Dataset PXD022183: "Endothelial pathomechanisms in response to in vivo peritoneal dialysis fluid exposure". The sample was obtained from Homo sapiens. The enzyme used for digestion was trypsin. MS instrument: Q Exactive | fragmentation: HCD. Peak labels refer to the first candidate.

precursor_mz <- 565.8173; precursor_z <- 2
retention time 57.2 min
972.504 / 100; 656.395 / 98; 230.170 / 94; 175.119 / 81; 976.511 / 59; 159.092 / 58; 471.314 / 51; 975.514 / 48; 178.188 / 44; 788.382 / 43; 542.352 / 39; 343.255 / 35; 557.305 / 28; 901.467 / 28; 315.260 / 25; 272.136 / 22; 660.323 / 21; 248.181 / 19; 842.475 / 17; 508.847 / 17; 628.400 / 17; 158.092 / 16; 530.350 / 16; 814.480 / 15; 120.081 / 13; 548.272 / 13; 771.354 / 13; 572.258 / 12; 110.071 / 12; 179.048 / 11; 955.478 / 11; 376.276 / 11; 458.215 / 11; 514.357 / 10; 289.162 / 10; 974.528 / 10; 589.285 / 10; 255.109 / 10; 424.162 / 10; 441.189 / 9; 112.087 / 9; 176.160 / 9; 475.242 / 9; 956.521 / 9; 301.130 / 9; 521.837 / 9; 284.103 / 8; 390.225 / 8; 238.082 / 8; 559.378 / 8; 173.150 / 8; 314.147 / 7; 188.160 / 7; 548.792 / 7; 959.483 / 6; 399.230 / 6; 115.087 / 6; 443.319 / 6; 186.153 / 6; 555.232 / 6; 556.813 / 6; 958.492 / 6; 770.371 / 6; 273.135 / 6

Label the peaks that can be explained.
175.12,y1 +R
289.16,y2 +N
475.24,y3 +W
589.29,y4 +N
660.32,y5 +A
788.38,y6 +Q
343.26,b1 +[TMT6plex]-L
471.31,b2 +Q
542.35,b3 +A
656.40,b4 +N
842.48,b5 +W
956.52,b6 +N
158.09,y1-NH3
272.14,y2-NH3
458.22,y3-NH3
572.26,y4-NH3
771.35,y6-NH3
315.26,a1
443.32,a2
514.36,a3
628.40,a4
814.48,a5
556.81,p-H2O^2
557.31,p-NH3^2
273.14,int NW-CO
301.13,int NW
314.15,int QAN
112.09,imm(R-NH3)
159.09,imm(W)
230.17,tag ion

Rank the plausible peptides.
[TMT6plex]-LQANWNR
Estimated confidence: secure

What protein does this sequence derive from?
Spartin (SPART, Q8N0X7), residues 335 to 341.

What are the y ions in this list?
y1, y2, y3, y4, y5 and y6.

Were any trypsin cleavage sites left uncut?
None.

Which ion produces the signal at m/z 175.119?
mz=175.119; ion=y1; description=the last residue (R), charge 1+